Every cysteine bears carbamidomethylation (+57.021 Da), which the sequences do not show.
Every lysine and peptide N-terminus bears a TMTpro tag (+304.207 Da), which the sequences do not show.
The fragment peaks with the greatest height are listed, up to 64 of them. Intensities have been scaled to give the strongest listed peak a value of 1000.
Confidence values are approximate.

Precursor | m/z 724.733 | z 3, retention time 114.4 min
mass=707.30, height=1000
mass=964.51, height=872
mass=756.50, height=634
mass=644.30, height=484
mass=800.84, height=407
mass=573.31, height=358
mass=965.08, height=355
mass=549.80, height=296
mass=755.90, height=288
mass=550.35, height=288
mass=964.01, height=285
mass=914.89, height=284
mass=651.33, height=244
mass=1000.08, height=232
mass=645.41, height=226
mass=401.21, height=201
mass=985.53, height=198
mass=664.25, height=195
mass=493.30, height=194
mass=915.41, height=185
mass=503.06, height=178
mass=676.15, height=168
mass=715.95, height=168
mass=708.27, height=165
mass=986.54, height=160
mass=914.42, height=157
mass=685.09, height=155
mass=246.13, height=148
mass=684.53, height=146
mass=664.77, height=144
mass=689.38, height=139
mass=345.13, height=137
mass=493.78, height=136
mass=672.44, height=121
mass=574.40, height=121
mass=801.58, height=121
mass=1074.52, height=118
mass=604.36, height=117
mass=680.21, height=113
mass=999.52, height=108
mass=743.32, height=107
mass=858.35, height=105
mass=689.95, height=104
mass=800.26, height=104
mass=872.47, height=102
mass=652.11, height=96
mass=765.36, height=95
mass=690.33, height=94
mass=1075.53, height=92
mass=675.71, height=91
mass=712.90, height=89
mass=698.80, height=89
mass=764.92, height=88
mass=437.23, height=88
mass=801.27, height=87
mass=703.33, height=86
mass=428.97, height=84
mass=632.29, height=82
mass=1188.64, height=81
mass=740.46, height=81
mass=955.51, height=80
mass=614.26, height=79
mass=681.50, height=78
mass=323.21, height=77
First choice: GYYLAIIEDSVADLVAR
Confidence in the match: highly likely, 90%
Runners-up: none in contention
Modifications: only the fixed ones
Monoisotopic mass: 2171.1799 Da
Explained intensity: 34%
Backbone bonds with an ion: 11 of 16
Protein: Transcriptional regulator, TetR family (KY5_1173c, A0A291Q383)
Taxon: Streptomyces formicae
Stretches of unproven order: G1-L4, D9-S10, D13-L14
Peaks accounted for: b15++ = 964.51 | y6 = 644.30 | b12++ = 800.84 | y5 = 573.31 | y12++ = 651.33 | y6 13C = 645.41 | b6 = 985.53 | b14++ = 914.42 | y2 = 246.13 | y3 = 345.13 | y5 13C = 574.40 | b4 = 801.58 | y10 = 1074.52 | b16++ = 999.52 | y7 = 743.32 | b5 = 872.47 | y10 13C = 1075.53 | b11++ = 764.92 | b8++ = 614.26

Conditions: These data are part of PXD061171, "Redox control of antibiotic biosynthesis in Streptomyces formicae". This one is from Streptomyces formicae. Recorded for this sample: material: whole-cell biomass; medium: SFM agar; time: 5 days growth. Digestion of the proteins employed trypsin. MS/MS on Orbitrap Eclipse, fragmentation by CID. Fragment tolerance: 0.5 m/z.